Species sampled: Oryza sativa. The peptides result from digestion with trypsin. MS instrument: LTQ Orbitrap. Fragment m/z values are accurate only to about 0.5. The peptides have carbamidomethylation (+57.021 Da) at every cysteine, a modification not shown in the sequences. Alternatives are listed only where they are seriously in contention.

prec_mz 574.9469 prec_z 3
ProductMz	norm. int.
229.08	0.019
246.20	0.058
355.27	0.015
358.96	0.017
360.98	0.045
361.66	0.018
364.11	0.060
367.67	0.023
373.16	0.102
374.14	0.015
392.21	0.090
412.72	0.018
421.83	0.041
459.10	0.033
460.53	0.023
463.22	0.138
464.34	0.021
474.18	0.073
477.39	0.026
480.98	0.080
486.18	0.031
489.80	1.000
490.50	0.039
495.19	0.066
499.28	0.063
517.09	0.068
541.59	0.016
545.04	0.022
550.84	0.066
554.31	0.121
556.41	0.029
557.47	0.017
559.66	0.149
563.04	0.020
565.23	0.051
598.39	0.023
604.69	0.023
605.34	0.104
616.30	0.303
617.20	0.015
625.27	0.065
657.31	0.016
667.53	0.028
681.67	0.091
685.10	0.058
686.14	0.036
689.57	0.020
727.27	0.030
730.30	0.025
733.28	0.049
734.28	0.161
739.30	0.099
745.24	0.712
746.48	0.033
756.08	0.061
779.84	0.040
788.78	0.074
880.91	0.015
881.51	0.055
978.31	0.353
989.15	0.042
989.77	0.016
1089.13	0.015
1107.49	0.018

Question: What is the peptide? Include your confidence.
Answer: KDDGTVEPFEMIDVK
Assignment confidence: high
Other possibilities: nothing close

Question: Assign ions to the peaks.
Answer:
- 489.80: y8++
- 745.24: b7+
- 978.31: y8+
- 616.30: b6+
- 734.28: y6+
- 559.66: b10++
- 554.31: y9++
- 605.34: y5+
- 373.16: b7++
- 739.30: b13++
- 681.67: b12++
- 480.98: y8-H2O++ or y8-NH3++
- 474.18: y4+
- 517.09: b5+
- 495.19: b9++
- 625.27: b11++
- 246.20: y2+
- 881.51: y7+
- 360.98: y3+
- 421.83: b8++
- 727.27: b7-H2O+
- 367.67: y6++
- 1107.49: y9+
- 617.20: b6+ iso1

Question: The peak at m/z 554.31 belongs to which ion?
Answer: Peak at m/z 554.31, assigned y9++: the last 9 residues (EPFEMIDVK), charge 2+.

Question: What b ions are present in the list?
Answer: b5, b6, b7, b8, b9, b10, b11, b12 and b13.